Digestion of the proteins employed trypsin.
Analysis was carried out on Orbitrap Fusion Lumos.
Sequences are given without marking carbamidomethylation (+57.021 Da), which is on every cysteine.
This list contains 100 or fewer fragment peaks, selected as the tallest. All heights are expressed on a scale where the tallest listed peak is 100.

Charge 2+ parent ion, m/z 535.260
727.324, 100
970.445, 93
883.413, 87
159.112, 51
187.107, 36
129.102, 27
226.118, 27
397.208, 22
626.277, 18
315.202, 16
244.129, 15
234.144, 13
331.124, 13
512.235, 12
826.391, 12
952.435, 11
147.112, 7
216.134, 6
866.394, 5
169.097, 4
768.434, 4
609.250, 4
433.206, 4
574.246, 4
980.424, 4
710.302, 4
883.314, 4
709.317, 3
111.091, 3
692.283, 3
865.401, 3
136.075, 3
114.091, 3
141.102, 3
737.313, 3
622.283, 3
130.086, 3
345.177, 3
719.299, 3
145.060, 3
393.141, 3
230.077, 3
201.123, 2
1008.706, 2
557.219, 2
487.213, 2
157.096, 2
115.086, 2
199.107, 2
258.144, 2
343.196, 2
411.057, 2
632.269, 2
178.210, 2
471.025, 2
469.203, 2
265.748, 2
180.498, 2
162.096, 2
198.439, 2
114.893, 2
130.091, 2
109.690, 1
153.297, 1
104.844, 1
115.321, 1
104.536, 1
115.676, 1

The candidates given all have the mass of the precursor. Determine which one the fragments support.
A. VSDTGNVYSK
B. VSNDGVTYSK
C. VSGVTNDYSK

Answer: C, VSGVTNDYSK. The b and y ion matches total 7 for A, 6 for B and 12 for C.

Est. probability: 99%
Fragment assignments: 147.112 y_1, 234.144 y_2, 397.208 y_3, 512.235 y_4, 626.277 y_5, 727.324 y_6, 826.391 y_7, 883.413 y_8, 970.445 y_9, 187.107 b_2, 244.129 b_3, 343.196 b_4, 129.102 y_1-H2O, 130.086 y_1-NH3, 609.250 y_5-NH3, 709.317 y_6-H2O, 710.302 y_6-NH3, 865.401 y_8-H2O, 866.394 y_8-NH3, 433.206 y_8-H2O 2+, 952.435 y_9-H2O, 169.097 b_2-H2O, 226.118 b_3-H2O, 159.112 a_2, 216.134 a_3, 315.202 a_4, 145.060 int(SG), 157.096 int(GV), 201.123 int(VT), 230.077 int(ND), 258.144 int(GVT), 331.124 int(TND), 345.177 int(SGVT), 393.141 int(NDY), 136.075 immonium Y